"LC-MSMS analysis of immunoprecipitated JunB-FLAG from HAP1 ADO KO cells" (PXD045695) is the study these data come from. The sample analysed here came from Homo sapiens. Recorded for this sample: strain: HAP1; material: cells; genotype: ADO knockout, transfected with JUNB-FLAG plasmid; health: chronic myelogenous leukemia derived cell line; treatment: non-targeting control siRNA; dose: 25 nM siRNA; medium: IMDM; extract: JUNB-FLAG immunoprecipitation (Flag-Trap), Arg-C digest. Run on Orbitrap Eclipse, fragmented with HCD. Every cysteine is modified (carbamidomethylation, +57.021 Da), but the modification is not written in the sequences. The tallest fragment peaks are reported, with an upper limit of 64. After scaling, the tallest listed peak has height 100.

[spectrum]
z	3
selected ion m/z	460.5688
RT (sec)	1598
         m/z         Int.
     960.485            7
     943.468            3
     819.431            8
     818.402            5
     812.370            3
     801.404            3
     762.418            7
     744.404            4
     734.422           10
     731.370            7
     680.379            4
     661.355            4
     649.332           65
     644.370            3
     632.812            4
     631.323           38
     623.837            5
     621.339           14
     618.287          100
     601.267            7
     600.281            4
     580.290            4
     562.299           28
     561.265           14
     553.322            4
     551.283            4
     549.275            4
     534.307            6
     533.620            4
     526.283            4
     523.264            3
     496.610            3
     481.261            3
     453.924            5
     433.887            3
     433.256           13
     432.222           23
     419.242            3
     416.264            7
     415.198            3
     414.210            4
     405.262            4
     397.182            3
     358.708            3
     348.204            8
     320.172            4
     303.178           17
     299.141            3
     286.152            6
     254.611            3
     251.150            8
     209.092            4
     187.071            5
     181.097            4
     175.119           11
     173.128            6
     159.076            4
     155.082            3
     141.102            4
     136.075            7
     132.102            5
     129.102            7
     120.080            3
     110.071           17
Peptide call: RYLESLGEEQR 99%
Modifications: none; Monoisotopic mass: 1378.6841 Da; Error: +0.3 ppm; Matched intensity: 70%; Backbone bonds with an ion: 9 of 10; Source protein: Nucleobindin-1 (NUCB1, Q02818); Residues: 189-199; Organism: Homo sapiens; Measured neutral mass: 1378.685 Da; Residues whose order the peaks leave open: R1-Y2
Assignments:
y5 618.287
b5 649.332
b5-H2O 631.323
b4 562.299
y3 432.222
y2 303.178
a5 621.339
y4 561.265
b3 433.256
y1 175.119
a6 734.422
b7 819.431
b6 762.418
Imm-Y 136.075
y6 731.370
a4 534.307
y2-NH3 286.152
int. GE 187.071
y7 818.402
y3-H2O 414.210
y5-H2O 600.281
b2 320.172
a3 405.262
int. GE-CO 159.076
b6-H2O 744.404
y3-NH3 415.198